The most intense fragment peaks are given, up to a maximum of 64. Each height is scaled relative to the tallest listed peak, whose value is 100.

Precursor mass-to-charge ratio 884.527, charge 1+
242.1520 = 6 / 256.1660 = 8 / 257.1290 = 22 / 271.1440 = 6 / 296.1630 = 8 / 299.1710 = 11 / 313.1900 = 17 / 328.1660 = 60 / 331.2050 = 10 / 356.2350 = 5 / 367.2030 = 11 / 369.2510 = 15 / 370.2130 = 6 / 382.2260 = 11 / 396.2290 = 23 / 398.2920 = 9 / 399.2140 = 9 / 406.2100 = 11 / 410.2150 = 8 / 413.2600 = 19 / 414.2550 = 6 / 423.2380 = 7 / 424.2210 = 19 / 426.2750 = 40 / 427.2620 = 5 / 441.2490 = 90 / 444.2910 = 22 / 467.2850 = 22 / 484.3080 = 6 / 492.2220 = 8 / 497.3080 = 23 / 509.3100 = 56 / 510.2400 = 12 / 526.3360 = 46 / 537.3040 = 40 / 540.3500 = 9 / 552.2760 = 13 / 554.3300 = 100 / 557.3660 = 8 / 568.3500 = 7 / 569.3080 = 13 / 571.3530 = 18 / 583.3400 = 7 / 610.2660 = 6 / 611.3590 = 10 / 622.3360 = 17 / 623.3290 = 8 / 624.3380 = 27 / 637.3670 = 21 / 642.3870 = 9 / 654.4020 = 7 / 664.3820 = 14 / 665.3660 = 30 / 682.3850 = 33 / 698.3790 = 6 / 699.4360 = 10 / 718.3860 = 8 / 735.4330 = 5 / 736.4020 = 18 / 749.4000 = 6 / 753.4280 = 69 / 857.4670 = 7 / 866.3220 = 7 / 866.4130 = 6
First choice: GQAALLQAL
Confidence in the match: 98%
Chemical formula: C39H69N11O12
Intensity explained: 62%
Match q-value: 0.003
Source protein: Protein HGH1 homolog (HGH1, Q9BTY7)
Position in protein: 60-68
Taxon: Homo sapiens
Order not fixed by the main ion series: G1-Q2
Matched peaks:
| m/z | ion |
|---|---|
| 242.15 | internal-LQ |
| 256.17 | internal-AAL |
| 257.13 | b3+ |
| 271.14 | internal-QAA |
| 313.19 | y3-H2O+ |
| 328.17 | b4+ |
| 331.21 | y3+ |
| 369.25 | internal-AALL |
| 423.24 | b5-H2O+ |
| 424.22 | b5-NH3+ |
| 426.28 | y4-H2O+ |
| 427.26 | y4-NH3+ |
| 441.25 | b5+ |
| 444.29 | y4+ |
| 526.34 | a6+ |
| 537.30 | b6-NH3+ |
| 540.35 | y5-NH3+ |
| 554.33 | b6+ |
| 557.37 | y5+ |
| 611.36 | y6-NH3+ |
| 654.40 | a7+ |
| 664.38 | b7-H2O+ |
| 665.37 | b7-NH3+ |
| 682.39 | b7+ |
| 699.44 | y7+ |
| 735.43 | b8-H2O+ |
| 736.40 | b8-NH3+ |
| 753.43 | b8+ |

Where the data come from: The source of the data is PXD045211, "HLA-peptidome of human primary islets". Sample: Homo sapiens. Recorded for this sample: material: pancreatic islets; clinical group: non-diabetic donor; treatment: none (untreated); extract: HLA class I-bound peptides (W6/32 immunoprecipitation). Prep note: protease digestion skipped. Acquisition was done on timsTOF SCP.